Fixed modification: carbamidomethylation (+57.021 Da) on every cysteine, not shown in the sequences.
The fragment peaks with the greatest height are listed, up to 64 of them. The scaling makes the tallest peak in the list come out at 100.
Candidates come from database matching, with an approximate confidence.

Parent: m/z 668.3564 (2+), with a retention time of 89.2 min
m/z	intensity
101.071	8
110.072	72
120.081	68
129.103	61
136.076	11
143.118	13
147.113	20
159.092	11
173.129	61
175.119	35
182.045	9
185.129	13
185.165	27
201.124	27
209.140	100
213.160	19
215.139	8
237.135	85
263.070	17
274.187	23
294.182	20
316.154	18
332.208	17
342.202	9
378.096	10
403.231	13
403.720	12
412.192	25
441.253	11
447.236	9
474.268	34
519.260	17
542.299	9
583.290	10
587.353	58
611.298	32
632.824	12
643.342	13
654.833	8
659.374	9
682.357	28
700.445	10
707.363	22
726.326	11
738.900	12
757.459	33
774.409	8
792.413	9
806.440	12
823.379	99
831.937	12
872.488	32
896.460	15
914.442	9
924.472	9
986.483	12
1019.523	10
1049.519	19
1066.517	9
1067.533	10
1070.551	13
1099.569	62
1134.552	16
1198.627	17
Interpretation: HVLEDVTTFFK
ID confidence: fairly high, 90%
Chemical formula: C63H94N14O18
Calculated mass: 1334.6871 Da
Precursor error: +8.4 ppm
Explained intensity: 38%
Protein's organism: Mus musculus
Precursor neutral mass: 1334.698 Da
Peak assignments:
209.140,a2
237.135,b2
110.072,Imm-H
120.081,Imm-F
1099.569,y9
129.103,y1-H2O
147.113,y1
294.182,y2
1198.627,y10
332.208,b3-H2O
643.342,y5
986.483,y8
441.253,y3
342.202,int VLE
542.299,y4
Probable second peptide in the scan: SLDM[Oxidation]DGIIAEVR, 2+, precursor 667.83. Ions: y1 175.119, b2 201.124, y2 274.187, y3 403.231, y4 474.268, y5 587.353, y7 757.459, y8 872.488, y9 1019.523, y10 1134.552

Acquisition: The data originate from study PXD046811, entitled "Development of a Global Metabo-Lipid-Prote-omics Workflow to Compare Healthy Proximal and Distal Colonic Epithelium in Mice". Sample from Mus musculus. Proximal and distal colonic epithelium of healthy wild-type mice were compared using a combined metabolomics, lipidomics and proteomics workflow. Each colon region was sampled from four mice in three biopsies each. The proteomics data are label-free. Experimental condition: genotype: wild type; health: healthy. Protease used: trypsin. Spectra from Q Exactive HF-X, fragmentation method HCD.